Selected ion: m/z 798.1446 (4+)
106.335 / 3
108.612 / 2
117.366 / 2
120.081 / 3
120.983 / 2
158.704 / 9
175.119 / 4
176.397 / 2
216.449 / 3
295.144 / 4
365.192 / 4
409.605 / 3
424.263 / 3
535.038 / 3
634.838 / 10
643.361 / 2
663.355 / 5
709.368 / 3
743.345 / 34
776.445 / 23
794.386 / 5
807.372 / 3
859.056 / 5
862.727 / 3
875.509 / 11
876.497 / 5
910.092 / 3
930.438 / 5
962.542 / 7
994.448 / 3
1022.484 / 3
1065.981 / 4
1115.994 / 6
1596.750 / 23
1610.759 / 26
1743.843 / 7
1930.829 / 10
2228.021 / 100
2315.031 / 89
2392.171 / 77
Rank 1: VTNELYTVM[+15.9949]KTYHMYHAESISAESKLK
Certainty: less likely, 30%
Also possible: VTNELYTVMKTYHM[+15.9949]YHAESISAESKLK - less likely, 25%
Localization is not certain.
Neutral mass: 3188.549 Da
Peak labels for the first candidate:
| m/z | ion |
|---|---|
| 743.35 | b18+++ |
| 862.73 | b22+++ |
| 875.51 | y8+ |
| 962.54 | y9+ |
| 1596.75 | b13+ |
| 2228.02 | b18+ |
| 2315.03 | b19+ |

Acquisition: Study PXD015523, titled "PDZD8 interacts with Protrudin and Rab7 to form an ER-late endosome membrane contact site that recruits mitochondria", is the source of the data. Sample species: Homo sapiens. The study identifies interaction partners of the ER protein PDZD8 and of Protrudin (ZFYVE27) to characterise an ER–late endosome membrane contact site. Endogenous proteins were immunoprecipitated from crosslinked HCT116 cells with anti-PDZD8 or anti-Protrudin antibodies, or without antibody as control, in three biological replicates each, and analysed by label-free mass spectrometry. Enzyme: trypsin. Spectra were acquired on Q Exactive Plus. Charge deconvolution was applied to those fragments whose charge was readable.